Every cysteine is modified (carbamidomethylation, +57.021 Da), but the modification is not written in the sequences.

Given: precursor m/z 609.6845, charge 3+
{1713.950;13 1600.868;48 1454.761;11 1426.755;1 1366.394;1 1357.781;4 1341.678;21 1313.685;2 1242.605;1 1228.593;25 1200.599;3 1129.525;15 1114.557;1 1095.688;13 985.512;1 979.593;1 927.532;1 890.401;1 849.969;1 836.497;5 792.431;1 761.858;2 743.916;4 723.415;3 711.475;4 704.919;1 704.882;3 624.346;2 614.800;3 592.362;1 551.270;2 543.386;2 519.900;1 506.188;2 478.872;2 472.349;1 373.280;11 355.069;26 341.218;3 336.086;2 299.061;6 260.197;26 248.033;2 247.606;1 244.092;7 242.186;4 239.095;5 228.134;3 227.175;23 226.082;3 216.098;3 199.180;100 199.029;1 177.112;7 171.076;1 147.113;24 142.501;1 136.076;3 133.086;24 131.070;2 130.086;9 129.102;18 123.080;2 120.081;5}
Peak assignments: 147.113 (y1); 260.197 (y2); 373.280 (y3); 472.349 (y4); 543.386 (y5); 711.475 (y7); 1095.688 (y10); 1357.781 (y12); 743.916 (y13²⁺); 1600.868 (y14); 1713.950 (y15); 227.175 (b2); 341.218 (b3); 1454.761 (b13); 129.102 (y1-H2O); 130.086 (y1-NH3); 242.186 (y2-H2O); 979.593 (y9-NH3); 792.431 (y14-NH3²⁺); 199.180 (a2); 216.098 (internal-NE-CO); 226.082 (internal-NE-H2O); 228.134 (internal-IN); 244.092 (internal-NE); 506.188 (internal-NEFD); 120.081 (imm(F))
Match: IINEFDVREPAAVILK, high
Molecular formula: C84H139N21O24
Calculated mass: 1826.0302 Da
Error: +0.8 ppm
Intensity explained: 65%
Bond coverage: 11 of 15
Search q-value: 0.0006
From protein: Bifunctional purine biosynthesis protein PurH (purH, P74741)
Protein positions: 259-274
Taxon: Synechocystis sp.
Neutral mass: 1826.032 Da
Residues whose order the peaks leave open: F5-D6, V7-E9, P10-A11

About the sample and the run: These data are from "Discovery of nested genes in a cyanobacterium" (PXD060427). The sample under study is from Synechocystis sp. PCC 6803. Experimental condition: strain: PCC 6803; material: cells; genotype: wild type with plasmid pVZ322S expressing Slr1079-3xFLAG; treatment: bait: Slr1079-3xFLAG; time: 24 h after rhamnose induction; medium: CD medium (high-density cultivation); extract: anti-FLAG co-immunoprecipitation eluate. The proteins were cleaved with trypsin. MS instrument: Q Exactive HF. The software merged each recognised isotope cluster into one peak at charge 1.